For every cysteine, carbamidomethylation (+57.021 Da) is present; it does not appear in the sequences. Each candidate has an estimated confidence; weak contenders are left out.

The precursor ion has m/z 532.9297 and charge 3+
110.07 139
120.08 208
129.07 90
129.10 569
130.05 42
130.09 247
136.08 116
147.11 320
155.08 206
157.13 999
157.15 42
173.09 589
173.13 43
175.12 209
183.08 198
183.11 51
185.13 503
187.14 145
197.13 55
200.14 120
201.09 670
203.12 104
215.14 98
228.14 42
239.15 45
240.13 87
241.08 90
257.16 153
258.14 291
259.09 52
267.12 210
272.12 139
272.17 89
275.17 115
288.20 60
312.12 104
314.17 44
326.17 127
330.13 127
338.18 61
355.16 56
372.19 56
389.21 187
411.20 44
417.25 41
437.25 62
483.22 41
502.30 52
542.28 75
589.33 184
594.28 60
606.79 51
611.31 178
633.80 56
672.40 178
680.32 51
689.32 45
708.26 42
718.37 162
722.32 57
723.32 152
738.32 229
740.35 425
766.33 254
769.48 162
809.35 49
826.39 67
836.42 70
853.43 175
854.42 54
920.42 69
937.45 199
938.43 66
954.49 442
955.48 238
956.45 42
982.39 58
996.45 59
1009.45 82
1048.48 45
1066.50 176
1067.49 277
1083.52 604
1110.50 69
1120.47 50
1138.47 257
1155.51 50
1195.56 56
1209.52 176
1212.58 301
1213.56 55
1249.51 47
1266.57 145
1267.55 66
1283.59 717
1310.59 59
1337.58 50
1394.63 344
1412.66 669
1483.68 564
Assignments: 157.13 -> a2+, 1283.59 -> y11+, 201.09 -> int AE, 1412.66 -> y12+, 1083.52 -> y9+, 173.09 -> int AE-CO, 129.10 -> y1-H2O+, 1483.68 -> y13+, 185.13 -> b2+, 954.49 -> y8+, 740.35 -> y6+, 1394.63 -> y12-H2O+, 147.11 -> y1+, 1212.58 -> y10+, 258.14 -> y2-NH3+, 130.09 -> y1-NH3+, 937.45 -> y8-NH3+, 183.08 -> int AE-H2O, 389.21 -> y3+, 589.33 -> y5+, 1066.50 -> y9-NH3+, 853.43 -> y7+, 257.16 -> y2-H2O+, 723.32 -> y6-NH3+, 187.14 -> int TI-CO, 1266.57 -> y11-NH3+, 272.12 -> int AEA, 330.13 -> int EAE, 200.14 -> int LN-CO, 275.17 -> y2+, 312.12 -> int EAE-H2O, 215.14 -> int TI, 241.08 -> int EE-H2O, 836.42 -> y7-NH3+, 633.80 -> y11-NH3++, 372.19 -> y3-NH3+, 197.13 -> int TI-H2O, 259.09 -> int EE, 502.30 -> y4+, 606.79 -> y10++, 314.17 -> b3+, 228.14 -> int LN
Peptide matches: {"LAEAEETIESLNQK + a sodium ion in place of a proton (+21.982 Da) (site open)": "90%"}
Source protein: Myosin heavy chain, muscle isoform X13 (LOC409843, A0A7M7IMM0) | Observed mass: 1595.767 Da

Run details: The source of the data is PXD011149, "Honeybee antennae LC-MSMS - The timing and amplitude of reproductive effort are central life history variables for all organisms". The sample is from Apis mellifera. enzyme=trypsin. The peptides were measured on Q Exactive.